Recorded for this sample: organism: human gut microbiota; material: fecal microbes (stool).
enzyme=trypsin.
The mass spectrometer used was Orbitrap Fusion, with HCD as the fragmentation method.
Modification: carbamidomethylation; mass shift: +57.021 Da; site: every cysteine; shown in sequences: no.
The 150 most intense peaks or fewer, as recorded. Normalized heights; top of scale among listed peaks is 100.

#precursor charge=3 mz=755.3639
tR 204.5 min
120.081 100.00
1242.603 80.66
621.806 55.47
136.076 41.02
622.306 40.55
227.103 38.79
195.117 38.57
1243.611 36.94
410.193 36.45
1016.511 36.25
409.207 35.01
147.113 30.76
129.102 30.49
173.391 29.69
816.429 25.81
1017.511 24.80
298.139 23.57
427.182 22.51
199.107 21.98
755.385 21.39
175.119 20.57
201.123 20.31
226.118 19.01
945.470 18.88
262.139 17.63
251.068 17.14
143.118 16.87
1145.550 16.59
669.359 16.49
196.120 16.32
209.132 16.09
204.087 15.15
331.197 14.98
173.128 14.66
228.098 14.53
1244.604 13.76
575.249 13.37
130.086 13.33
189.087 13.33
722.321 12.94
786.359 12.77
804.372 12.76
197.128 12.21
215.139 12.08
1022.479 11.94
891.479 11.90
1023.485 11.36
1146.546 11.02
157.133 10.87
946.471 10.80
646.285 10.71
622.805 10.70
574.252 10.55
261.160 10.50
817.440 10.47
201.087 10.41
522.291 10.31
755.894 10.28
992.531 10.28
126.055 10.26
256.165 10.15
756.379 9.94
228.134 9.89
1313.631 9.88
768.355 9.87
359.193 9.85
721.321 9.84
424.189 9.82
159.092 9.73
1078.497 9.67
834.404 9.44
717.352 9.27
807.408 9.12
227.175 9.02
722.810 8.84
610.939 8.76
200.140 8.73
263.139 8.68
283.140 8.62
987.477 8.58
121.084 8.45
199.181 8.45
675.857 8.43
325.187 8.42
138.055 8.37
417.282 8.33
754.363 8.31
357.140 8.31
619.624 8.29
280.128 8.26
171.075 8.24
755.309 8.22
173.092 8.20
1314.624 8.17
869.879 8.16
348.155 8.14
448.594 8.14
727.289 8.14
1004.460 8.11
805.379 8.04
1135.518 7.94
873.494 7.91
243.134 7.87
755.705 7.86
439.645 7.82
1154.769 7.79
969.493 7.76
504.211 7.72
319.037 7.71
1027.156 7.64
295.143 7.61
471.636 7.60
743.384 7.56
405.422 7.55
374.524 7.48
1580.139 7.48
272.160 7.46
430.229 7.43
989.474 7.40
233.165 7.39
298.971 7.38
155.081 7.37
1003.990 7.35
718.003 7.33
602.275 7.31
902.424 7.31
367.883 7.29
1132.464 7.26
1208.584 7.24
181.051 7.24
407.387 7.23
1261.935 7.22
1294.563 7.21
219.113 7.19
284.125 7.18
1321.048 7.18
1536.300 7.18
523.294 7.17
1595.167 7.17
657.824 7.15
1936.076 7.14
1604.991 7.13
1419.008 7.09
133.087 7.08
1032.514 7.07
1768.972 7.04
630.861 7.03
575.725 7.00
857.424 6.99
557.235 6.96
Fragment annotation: 147.113 y1; 262.139 y2; 409.207 y3; 522.291 y4; 669.359 y5; 816.429 y6; 945.470 y7; 1016.511 y8; 1145.550 y9; 1242.603 y10; 621.806 y10++; 1313.631 y11; 189.087 b2; 359.193 b4; 430.229 b5; 804.372 b9; 1022.479 b11; 129.102 y1-H2O; 130.086 y1-NH3; 171.075 b2-H2O; 228.098 b3-H2O; 786.359 b9-H2O; 1004.460 b11-H2O; 331.197 a4; 272.160 int. TGI; 280.128 int. APE-H2O; 298.139 int. APE; 348.155 int. AEF; 424.189 int. EFF; 427.182 int. PEAE; 574.252 int. PEAEF; 721.321 int. PEAEFF; 120.081 immonium F; 121.084 immonium F 13C; 523.294 y4 13C; 622.306 y10++ 13C; 622.805 y10++ 13C2; 805.379 b9 13C; 946.471 y7 13C; 1017.511 y8 13C; 1023.485 b11 13C; 1146.546 y9 13C; 1243.611 y10 13C; 1244.604 y10 13C2; 1314.624 y11 13C
Candidate sequences:
1. STGIADTASFAPEAEFFIFDK - secure
Modified residues: none
Calculated monoisotopic mass: 2263.0685 Da
Error: +0.6 ppm
Backbone bonds with an ion: 15 of 20
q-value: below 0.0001
Measured neutral mass: 2263.070 Da
Order not fixed by the main ion series: S1-T2, G3-I4, D6-S9